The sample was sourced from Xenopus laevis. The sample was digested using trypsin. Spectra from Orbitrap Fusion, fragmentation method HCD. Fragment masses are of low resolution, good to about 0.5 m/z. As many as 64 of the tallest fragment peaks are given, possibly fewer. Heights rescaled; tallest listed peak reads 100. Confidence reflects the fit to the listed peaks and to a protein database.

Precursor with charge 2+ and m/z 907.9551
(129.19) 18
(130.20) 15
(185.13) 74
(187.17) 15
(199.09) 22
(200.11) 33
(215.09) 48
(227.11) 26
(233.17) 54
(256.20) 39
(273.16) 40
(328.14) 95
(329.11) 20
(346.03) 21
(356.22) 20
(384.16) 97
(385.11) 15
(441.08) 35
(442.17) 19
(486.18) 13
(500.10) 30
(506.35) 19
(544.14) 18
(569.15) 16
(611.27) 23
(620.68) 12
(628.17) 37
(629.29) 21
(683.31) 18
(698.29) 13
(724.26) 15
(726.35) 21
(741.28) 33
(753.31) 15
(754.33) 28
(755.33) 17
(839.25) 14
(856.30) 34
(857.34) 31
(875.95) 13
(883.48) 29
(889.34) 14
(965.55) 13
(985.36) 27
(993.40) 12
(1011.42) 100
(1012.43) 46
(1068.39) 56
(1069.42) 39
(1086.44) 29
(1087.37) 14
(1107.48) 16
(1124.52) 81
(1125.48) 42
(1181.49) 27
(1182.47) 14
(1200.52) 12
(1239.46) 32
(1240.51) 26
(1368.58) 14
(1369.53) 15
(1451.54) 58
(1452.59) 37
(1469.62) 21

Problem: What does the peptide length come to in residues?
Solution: Its length is 17 residues.

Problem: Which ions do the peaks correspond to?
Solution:
233.17  y(2)
185.13  b(2)
256.20  b(3)
384.16  b(4)
683.31  b(7)
754.33  b(8)
883.48  b(9)
1011.42  b(10)
1124.52  b(11)
1239.46  b(12)
1368.58  b(13)
1469.62  b(14)
993.40  b(10)-H2O
1107.48  b(11)-NH3
356.22  a(4)
726.35  a(8)
385.11  b(4) M+1
755.33  b(8) M+1
1012.43  b(10) M+1
1125.48  b(11) M+1
1240.51  b(12) M+1
1369.53  b(13) M+1

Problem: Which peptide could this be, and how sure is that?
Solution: IAAQPDSAEQIDETILT (0.99)

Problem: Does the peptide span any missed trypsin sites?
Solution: None.

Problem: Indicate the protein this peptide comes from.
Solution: EIF-2-alpha kinase activator GCN1 (gcn1.L, A0A1L8I066), residues 2682 to 2698 (shared; other genes: 1).

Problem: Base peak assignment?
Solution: m/z 1011.42 is identified as b(10), representing the first 10 residues (IAAQPDSAEQ), charge 1+.